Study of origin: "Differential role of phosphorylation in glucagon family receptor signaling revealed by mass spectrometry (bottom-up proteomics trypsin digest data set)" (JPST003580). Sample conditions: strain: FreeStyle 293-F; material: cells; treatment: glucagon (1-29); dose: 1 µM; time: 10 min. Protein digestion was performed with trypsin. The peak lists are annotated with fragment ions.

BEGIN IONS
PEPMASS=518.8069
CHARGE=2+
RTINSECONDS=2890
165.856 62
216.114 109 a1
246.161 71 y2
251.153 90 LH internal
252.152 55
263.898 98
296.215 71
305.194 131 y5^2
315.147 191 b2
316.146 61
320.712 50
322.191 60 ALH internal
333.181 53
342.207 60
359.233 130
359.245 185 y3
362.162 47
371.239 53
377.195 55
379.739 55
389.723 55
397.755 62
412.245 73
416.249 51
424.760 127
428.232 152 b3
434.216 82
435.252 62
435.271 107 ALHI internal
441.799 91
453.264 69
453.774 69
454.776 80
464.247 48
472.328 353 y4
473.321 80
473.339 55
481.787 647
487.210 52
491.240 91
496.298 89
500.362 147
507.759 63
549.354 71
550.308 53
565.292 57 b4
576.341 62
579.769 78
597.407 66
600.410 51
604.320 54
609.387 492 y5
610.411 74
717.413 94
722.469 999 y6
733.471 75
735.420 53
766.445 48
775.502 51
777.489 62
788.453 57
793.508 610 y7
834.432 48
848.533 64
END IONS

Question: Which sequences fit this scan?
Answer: (cam)-WALHILAR
Confidence: 90%
Could also be: nothing close

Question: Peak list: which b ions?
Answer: b2, b3 and b4.

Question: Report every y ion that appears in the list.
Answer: y2, y3, y4, y5, y6 and y7.